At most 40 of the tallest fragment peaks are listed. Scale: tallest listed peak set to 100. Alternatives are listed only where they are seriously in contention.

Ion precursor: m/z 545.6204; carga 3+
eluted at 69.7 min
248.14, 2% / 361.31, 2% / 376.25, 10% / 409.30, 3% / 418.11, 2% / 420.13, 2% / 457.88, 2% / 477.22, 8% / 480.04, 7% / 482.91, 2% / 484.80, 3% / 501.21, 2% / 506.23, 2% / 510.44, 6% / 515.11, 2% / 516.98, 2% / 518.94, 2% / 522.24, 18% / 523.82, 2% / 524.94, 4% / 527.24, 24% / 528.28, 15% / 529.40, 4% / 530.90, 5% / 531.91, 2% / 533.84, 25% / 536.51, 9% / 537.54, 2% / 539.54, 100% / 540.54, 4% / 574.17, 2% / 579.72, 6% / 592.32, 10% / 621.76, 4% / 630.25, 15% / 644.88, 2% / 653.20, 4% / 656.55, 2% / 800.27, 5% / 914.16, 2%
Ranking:
  [TMT6plex]-EFFFNEDTK[TMT6plex] [very high]
Modifications: a TMT 6/10/11-plex tag on the N-terminus and a TMT 6/10/11-plex tag on K9; Chemical formula: C71[13C]8H113N13[15N]2O22; Theoretical neutral mass: 1633.8394 Da; Mass error: +0.0 ppm; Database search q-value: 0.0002; From protein: A-type voltage-gated potassium channel KCND3 (Kcnd3, Q9Z0V1); Order taken from the database: E1-F2
Assigned peaks: y1 (376.25); y5(2+) (418.11); y2 (477.22); b2 (506.23); b6(2+) (522.24); prec-H2O(3+) (539.54); b7(2+) (579.72); y3 (592.32); b3 (653.20); b4 (800.27); b5 (914.16)

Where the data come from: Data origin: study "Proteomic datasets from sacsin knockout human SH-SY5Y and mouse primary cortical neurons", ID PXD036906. The sample derives from Mus musculus. Proteins were subjected to digestion with trypsin. The technique used to fragment the peptides was CID. MS2 resolution: low (0.5 m/z tolerance).